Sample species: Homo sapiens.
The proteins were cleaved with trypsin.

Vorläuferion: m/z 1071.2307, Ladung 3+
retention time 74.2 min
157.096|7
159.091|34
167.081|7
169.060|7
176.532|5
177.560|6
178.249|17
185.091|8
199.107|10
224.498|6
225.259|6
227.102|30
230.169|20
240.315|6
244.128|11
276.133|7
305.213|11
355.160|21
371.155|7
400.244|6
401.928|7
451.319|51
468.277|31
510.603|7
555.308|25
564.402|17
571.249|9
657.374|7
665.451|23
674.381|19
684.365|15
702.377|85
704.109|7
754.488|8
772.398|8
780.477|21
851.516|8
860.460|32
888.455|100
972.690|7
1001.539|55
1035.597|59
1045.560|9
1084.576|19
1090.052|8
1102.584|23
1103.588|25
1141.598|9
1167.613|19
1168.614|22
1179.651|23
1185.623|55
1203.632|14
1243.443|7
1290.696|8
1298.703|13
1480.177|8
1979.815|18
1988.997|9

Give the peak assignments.
451.319 -> y1 +K(tmtpro), 564.402 -> y2 +L, 665.451 -> y3 +T, 780.477 -> y4 +D, 851.516 -> y5 +A, 1035.597 -> y7 +PS, 1179.651 -> y9 +GS, 468.277 -> b1 +(tmtpro)-Y, 555.308 -> b2 +S, 702.377 -> b3 +F, 888.455 -> b4 +W, 1001.539 -> b5 +L, 1102.584 -> b6 +T, 1203.632 -> b7 +T, 684.365 -> b3-18, 1084.576 -> b6-18, 1185.623 -> b7-18, 1298.703 -> b8-18, 674.381 -> a3, 860.460 -> a4, 157.096 -> int SP-28, 167.081 -> int SP-18, 185.091 -> int SP, 199.107 -> int PE-28, 227.102 -> int PE, 276.133 -> int FQ, 355.160 -> int PEQ, 371.155 -> int PSAD, 159.091 -> immonium W, 305.213 -> whole tag, 1103.588 -> b6 13C

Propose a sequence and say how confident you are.
(tmtpro)-YSFWLTTIPEQSFQGSPSADTLK(tmtpro)
Match probability: 99%
Also possible: -

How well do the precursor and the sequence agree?
Theoretical m/z 1071.2318; mass error -1.0 ppm.

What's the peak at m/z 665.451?
m/z 665.451 is identified as y3, representing the last 3 residues (TLK), charge 1+.